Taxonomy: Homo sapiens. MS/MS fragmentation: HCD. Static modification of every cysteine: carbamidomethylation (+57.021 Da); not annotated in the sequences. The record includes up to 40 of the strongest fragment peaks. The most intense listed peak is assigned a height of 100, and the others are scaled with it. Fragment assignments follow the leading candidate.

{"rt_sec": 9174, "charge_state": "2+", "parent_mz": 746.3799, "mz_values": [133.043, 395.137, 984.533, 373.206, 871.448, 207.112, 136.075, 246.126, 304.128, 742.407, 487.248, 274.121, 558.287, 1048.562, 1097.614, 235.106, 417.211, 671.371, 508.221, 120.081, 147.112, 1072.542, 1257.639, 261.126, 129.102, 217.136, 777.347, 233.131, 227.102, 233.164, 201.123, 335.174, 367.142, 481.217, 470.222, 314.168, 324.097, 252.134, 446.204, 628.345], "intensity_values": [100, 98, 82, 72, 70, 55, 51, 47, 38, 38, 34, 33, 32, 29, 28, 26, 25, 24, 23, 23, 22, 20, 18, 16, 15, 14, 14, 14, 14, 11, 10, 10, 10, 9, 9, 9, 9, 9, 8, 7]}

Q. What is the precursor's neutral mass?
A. From (m/z − 1.00728) × 2 we get 1490.745 Da.

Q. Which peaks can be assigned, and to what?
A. 147.112: y1; 373.206: y3; 487.248: y4; 558.287: y5; 671.371: y6; 742.407: y7; 871.448: y8; 984.533: y9; 1097.614: y10; 1257.639: y11; 235.106: b2; 395.137: b3; 508.221: b4; 129.102: y1-H2O; 470.222: y4-NH3; 207.112: a2; 367.142: a3; 227.102: internal PE; 246.126: internal CI-CO; 274.121: internal CI; 314.168: internal IEA; 324.097: internal YC; 133.043: immonium C(cam); 136.075: immonium Y

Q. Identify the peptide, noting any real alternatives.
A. AYCIIEALANPEK
Est. probability: 99%
Also possible: n/a

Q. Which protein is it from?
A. THO complex subunit 2 (THOC2, Q8NI27), residues 613 to 625.